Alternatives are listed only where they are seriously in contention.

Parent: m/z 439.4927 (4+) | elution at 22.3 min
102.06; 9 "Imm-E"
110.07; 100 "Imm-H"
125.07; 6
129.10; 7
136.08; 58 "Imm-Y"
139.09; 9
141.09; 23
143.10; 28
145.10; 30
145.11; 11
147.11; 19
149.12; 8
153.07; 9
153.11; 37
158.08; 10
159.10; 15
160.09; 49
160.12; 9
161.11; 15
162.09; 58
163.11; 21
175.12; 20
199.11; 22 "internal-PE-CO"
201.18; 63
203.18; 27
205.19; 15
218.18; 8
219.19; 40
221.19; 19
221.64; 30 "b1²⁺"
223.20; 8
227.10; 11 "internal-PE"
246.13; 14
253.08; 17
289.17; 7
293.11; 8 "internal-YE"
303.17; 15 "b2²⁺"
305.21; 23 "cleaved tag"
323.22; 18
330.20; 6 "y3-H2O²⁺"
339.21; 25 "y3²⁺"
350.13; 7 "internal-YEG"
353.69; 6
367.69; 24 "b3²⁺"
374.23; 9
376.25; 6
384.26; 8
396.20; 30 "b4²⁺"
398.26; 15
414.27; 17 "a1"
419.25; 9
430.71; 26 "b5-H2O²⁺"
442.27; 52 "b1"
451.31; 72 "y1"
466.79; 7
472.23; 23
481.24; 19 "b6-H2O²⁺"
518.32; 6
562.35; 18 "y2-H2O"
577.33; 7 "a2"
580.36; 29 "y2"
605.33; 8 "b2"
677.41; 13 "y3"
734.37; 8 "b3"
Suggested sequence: [+304.2054]-HYEGSTVPEK[+304.2054]
Posterior probability: 99%
Runners-up: none in contention
Modifications: an iTRAQ 8-plex tag on the N-terminus and an iTRAQ 8-plex tag on K10; Calculated monoisotopic mass: 1753.9460 Da; Precursor mass error: -2.5 ppm; Protein match: Haptoglobin (HP, P00738); Protein positions: 312-321; Protein's organism: Homo sapiens; Precursor neutral mass: 1753.942 Da; Stretches of unproven order: S5-V7

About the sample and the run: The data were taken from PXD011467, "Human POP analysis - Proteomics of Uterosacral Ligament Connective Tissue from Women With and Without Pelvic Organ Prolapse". Sample species: Homo sapiens. The sample: material: uterosacral ligament connective tissue. Proteins were subjected to digestion with trypsin. For these measurements the instrument was Q Exactive.